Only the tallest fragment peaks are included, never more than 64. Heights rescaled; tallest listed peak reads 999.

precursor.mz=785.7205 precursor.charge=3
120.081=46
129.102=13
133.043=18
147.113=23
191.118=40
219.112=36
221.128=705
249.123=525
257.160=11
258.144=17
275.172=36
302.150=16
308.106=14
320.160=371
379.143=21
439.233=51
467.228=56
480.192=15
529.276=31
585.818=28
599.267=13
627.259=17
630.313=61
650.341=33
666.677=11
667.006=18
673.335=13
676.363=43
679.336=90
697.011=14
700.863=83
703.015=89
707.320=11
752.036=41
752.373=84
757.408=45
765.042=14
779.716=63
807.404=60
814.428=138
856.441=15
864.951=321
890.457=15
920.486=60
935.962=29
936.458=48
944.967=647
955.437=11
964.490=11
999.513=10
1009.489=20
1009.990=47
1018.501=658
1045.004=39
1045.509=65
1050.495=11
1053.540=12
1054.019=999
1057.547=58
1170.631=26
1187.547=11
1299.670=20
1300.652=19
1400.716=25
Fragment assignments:
120.081 immonium F
129.102 y1-H2O
133.043 immonium C(cam)
147.113 y1
191.118 internal FA-CO
219.112 internal FA
221.128 a2
249.123 b2
257.160 y2-H2O
258.144 y2-NH3
275.172 y2
302.150 b3-H2O
308.106 internal FC[Carbamidomethyl]
320.160 b3
379.143 internal AFC[Carbamidomethyl]
439.233 a4
467.228 b4
480.192 internal AFC[Carbamidomethyl]T
529.276 y9++
585.818 y10++
599.267 a5
627.259 b5
650.341 y11++
676.363 y6
679.336 y17+++
700.863 y12++
703.015 y18+++
752.036 y19+++
752.373 y19+++ 13C
757.408 y13++
779.716 precursor-H2O+++
807.404 y7
814.428 y14++
856.441 y15-NH3++
864.951 y15++
920.486 y8
935.962 y16-H2O++
936.458 y16-NH3++
944.967 y16++
955.437 b8
1009.489 y17-H2O++
1009.990 y17-NH3++
1018.501 y17++
1045.509 y18-NH3++
1054.019 y18++
1057.547 y9
1170.631 y10
1299.670 y11
1400.716 y12
Peptide: TFAFC[Carbamidomethyl]TNLTELHLMSNSIQK 99%
Mods: carbamidomethylation on C5
Formula: C103H163N27O32S2
Theoretical neutral mass: 2354.1399 Da
Error: -0.1 ppm
Measured neutral mass: 2354.140 Da

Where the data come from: Sample details: run type: standard. Acquired with HCD fragmentation. No biological sample was used; the peptides were synthesised.